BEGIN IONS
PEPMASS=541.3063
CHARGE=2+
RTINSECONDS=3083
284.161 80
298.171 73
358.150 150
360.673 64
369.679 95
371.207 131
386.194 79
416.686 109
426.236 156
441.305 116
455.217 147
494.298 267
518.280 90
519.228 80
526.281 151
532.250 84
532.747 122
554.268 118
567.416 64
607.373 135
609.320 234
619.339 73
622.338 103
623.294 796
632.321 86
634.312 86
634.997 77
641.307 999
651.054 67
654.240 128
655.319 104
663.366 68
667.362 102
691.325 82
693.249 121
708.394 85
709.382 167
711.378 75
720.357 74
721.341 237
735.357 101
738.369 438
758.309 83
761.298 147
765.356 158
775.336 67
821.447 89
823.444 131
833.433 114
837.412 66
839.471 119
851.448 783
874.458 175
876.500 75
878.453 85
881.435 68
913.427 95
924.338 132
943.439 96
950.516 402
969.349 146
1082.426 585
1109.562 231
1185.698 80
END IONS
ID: IEDPVSPIVL
Match confidence: 99%
Alternative assignments: none
Modified residues: none | Formula: C50H84N10O16 | Monoisotopic mass: 1080.6067 Da | Mass error: -8.0 ppm | Protein: Integrin alpha-M (ITGAM, P11215) | Position in protein: 722-731 | Protein's organism: Homo sapiens | Measured neutral mass: 1080.598 Da | Order not fixed by the main ion series: I1-E2
Identified fragments:
441.305 y4
839.471 y8
358.150 b3
455.217 b4
554.268 b5
641.307 b6
738.369 b7
851.448 b8
950.516 b9
821.447 y8-H2O
623.294 b6-H2O
720.357 b7-H2O
833.433 b8-H2O
526.281 a5
823.444 a8
284.161 int(PVS)
298.171 int(SPI)
494.298 int(PVSPI)

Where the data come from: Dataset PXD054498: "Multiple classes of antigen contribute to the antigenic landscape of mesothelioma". The sample derives from Homo sapiens. Recorded for this sample: material: pleural effusion cells; clinical group: epithelioid malignant pleural mesothelioma; extract: HLA class I peptides (W6/32 immunoprecipitation). Take into account that no protease digestion was applied to these peptides. What were the spectra measured on? Bruker Daltonics timsTOF series.